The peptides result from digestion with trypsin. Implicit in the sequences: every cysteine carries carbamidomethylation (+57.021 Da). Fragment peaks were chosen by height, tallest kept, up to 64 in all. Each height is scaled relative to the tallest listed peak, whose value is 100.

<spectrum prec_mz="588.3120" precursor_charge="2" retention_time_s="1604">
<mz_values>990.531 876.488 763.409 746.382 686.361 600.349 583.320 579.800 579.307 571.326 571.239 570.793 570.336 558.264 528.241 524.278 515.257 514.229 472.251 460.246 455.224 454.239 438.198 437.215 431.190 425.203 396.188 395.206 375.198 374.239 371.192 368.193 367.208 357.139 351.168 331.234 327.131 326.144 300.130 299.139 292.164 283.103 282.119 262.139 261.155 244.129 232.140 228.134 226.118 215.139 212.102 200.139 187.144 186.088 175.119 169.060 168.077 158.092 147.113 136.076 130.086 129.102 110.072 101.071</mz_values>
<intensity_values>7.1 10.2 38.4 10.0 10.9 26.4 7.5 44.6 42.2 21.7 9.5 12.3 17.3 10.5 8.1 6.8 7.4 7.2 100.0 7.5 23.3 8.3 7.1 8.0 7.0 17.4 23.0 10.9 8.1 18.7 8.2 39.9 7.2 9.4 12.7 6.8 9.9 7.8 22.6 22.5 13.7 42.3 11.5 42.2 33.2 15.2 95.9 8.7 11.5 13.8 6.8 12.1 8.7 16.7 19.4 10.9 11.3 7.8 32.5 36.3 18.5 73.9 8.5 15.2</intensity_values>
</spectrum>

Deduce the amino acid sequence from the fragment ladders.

Since the precursor at m/z 588.3120 has charge 2+, its neutral mass is 1174.609 Da.

y series (read from the C-terminus; start 19.018, water plus a proton):
y1 147.113: +128.095 = K
y2 261.155: +114.042 = N
y3 375.198: +114.043 = N
y4 472.251: +97.053 = P
y5 600.349: +128.098 = K
y6 763.409: +163.060 = Y
y7 876.488: +113.079 = L/I
y8 990.531: +114.043 = N
End of the y ladder to MH+: 185.09 = possibly A + N, or G + Q (order not shown)

b series, read from the N-terminus, beginning at a proton (1.007):
b2 186.088: +185.081 = possibly A + N, or G + Q (order not shown)
b3 300.130: +114.042 = N

These steps get as far as (185.081 Da)NLYKPNNK, leaving the gaps open. L = Leu or Ile.

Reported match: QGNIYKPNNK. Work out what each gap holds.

185.081 Da is QG, whose residues add up to 185.080.
The peptide's calculated mass is 1174.609 Da.

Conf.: 99%
Explained peaks:
a1: 101.071
y1-H2O: 129.102
y1-NH3: 130.086
immonium Y: 136.076
y1: 147.113
a2: 158.092
b2-H2O: 168.077
b2-NH3: 169.060
b2: 186.088
internal NI-CO: 200.139
internal PN: 212.102
internal NI: 228.134
y2-NH3: 244.129
y2: 261.155
b3-H2O: 282.119
b3-NH3: 283.103
y5-NH3++: 292.164
b3: 300.130
internal PNN: 326.144
y3: 375.198
b4-H2O: 395.206
b4-NH3: 396.188
y4-H2O: 454.239
y4-NH3: 455.224
y4: 472.251
b9++: 515.257
y9++: 524.278
b5-H2O: 558.264
parent-H2O++: 579.307
parent-NH3++: 579.800
y5-NH3: 583.320
y5: 600.349
b6-H2O: 686.361
y6-NH3: 746.382
y6: 763.409
y7: 876.488
y8: 990.531